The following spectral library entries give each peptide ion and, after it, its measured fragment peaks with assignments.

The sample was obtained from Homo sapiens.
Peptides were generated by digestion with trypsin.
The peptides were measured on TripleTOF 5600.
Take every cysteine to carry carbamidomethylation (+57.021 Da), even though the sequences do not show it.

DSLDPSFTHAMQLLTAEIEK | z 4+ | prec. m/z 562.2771
690.366		100.0 (y(6)),
86.097		28.5 (immonium L/I),
589.319		17.5 (y(5)),
803.454		16.4 (y(7)),
258.145		13.3 (y(2)-H2O),
203.061		13.2,
665.791		13.0 (b(12)^2+),
298.132		12.8,
431.171		12.7 (b(4)),
901.376		12.7,
302.133		11.7 (TAE internal),
641.306		11.6 (PSFTHA internal),
389.232		10.5 (y(3)),
229.123		10.5,
900.401		10.5,
450.714		10.4,
518.277		10.4 (y(4)),
1015.414		10.4,
1013.465		9.6,
1330.605		9.6,
789.368		9.3,
201.123		8.4 (SL internal),
1128.517		8.1,
544.239		8.1,
500.273		7.2 (y(4)-H2O),
173.093		6.9 (TA internal),
270.147		6.9,
285.639		6.9,
413.160		6.9 (b(4)-H2O),
526.258		6.9,
900.364		6.9,
803.419		6.9,
450.685		6.6,
316.155		6.2 (b(3)),
1330.553		6.1 (b(12)),
276.160		5.8 (y(2)),
147.109		5.8,
175.068		5.8,
215.141		5.8,
508.226		5.8,
623.284		5.8,
656.797		5.8 (b(12)-H2O^2+),
772.347		5.8,
638.327		5.0,
456.223		5.0,
177.105		4.9,
599.985		4.9,
805.444		4.6,
916.524		4.6 (y(8)),
1202.534		4.6 (b(11)),
589.283		4.6,
605.303		4.6,
606.322		4.6,
851.424		4.6 (y(15)-NH3^2+),
1126.555		4.6,
1241.599		4.6,
803.339		4.1,
370.184		3.8,
722.348		3.8,
872.445		3.8,
917.464		3.8,
997.435		3.8,
473.230		3.5,
1174.486		3.5
Match confidence: 0.99

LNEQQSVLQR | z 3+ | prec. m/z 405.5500
416.261		100.0 (y(3)),
600.314		56.2,
300.658		39.8,
602.358		29.4 (y(5)),
562.302		29.1,
682.319		28.8 (b(6)-H2O),
515.338		26.8,
600.288		23.7,
515.323		23.5 (y(4)),
86.096		22.5 (immonium L/I),
401.164		22.5,
522.773		18.1,
303.182		17.8 (y(2)),
564.312		17.2,
710.383		15.9,
613.295		15.4 (b(5)),
514.250		14.6,
383.152		14.3,
374.218		13.6,
486.254		13.5,
503.273		13.3,
143.117		13.2,
456.744		12.5,
700.313		12.2 (b(6)),
566.314		11.6,
327.955		11.4,
503.252		11.3,
416.240		11.2,
355.167		11.1,
485.240		11.1 (b(4)),
602.339		11.1,
130.086		11.0,
355.150		11.0,
502.263		10.3,
912.496		10.2 (b(8)),
284.085		10.2,
302.093		10.2,
468.232		9.9,
615.291		9.9,
84.043		9.9 (immonium E-H2O),
175.116		9.9 (y(1)),
399.551		9.9 (prec-H2O^3+),
409.199		9.9,
339.159		9.2,
389.218		9.1,
709.375		9.0,
351.180		8.9,
683.281		8.9,
357.180		8.9 (b(3)),
251.142		8.9,
523.259		8.8,
672.451		8.8,
522.263		8.3,
199.105		7.8,
244.090		7.8,
600.339		7.8,
701.353		7.8,
494.243		7.7
Match confidence: 0.90

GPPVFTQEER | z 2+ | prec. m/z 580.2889
1005.521		100.0,
1005.491		90.4,
1005.508		62.6 (y(8)),
809.352		52.4,
809.390		35.4 (y(6)),
127.086		27.2 (a(2)),
1005.451		23.5,
155.083		21.2 (b(2)),
908.437		21.2 (y(7)),
662.330		19.5,
929.446		17.3,
561.268		17.0 (y(4)),
908.479		15.5,
304.167		15.4 (y(2)),
571.278		14.2 (prec-H2O^2+),
197.129		13.7,
1006.475		13.7,
690.344		11.6,
252.136		11.6 (b(3)),
323.206		11.6,
662.286		11.6,
670.275		10.2,
819.385		10.2,
498.265		9.7 (b(5)),
769.439		9.6,
791.373		9.6 (y(6)-H2O),
155.118		9.5,
616.276		8.3,
244.170		8.2,
551.213		8.2,
544.315		7.7,
898.439		7.7,
86.097		7.7,
203.121		7.7,
427.234		7.7,
433.200		7.7 (y(3)),
651.336		7.7,
981.568		7.7,
543.334		7.3,
422.206		6.3,
728.341		6.3,
351.199		6.3 (b(4)),
386.222		6.3,
420.192		6.3,
429.227		6.3,
697.307		6.3,
776.916		6.3,
783.344		6.3,
1178.538		5.8
Match confidence: 0.99

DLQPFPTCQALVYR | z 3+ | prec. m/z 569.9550
201.118		100.0,
554.285		92.1 (y(9)^2+),
1107.588		80.9,
550.343		75.8 (y(4)),
621.371		62.6 (y(5)),
749.437		61.1 (y(6)),
1107.554		53.5 (y(9)),
217.130		53.3,
621.390		49.7,
909.466		47.2 (y(7)),
676.357		44.6 (y(11)^2+),
550.317		40.0,
437.260		38.7,
338.174		37.3,
229.114		34.2,
357.177		34.0 (b(3)),
731.376		31.0 (y(12)-H2O^2+),
601.308		27.3 (b(5)),
700.432		27.1,
646.321		25.9,
245.125		25.8,
454.229		24.2 (b(4)),
101.067		22.5,
749.464		22.5,
272.167		20.7,
749.410		20.7,
1089.589		20.6,
246.140		20.6,
487.194		20.6,
1010.493		20.6 (y(8)),
587.353		19.3,
587.369		19.3,
591.331		19.0,
732.414		19.0 (y(6)-NH3),
1020.513		18.3,
647.897		17.9,
697.393		17.9,
575.296		17.9,
1163.610		17.9,
803.411		17.8,
86.089		17.6,
216.098		17.6,
316.118		17.6,
1128.638		17.4,
1011.537		17.4,
697.354		16.7,
1068.621		16.4,
1181.652		16.3,
647.869		16.0,
437.233		15.9,
425.225		15.8,
482.237		14.7,
667.348		14.7 (y(11)-H2O^2+),
564.662		14.3,
1254.641		14.3 (y(10)),
627.825		14.2 (y(10)^2+),
1089.524		13.2,
316.134		12.8,
338.192		12.8,
697.436		12.8,
835.460		12.8,
844.425		12.8,
909.518		12.8
Match confidence: 0.99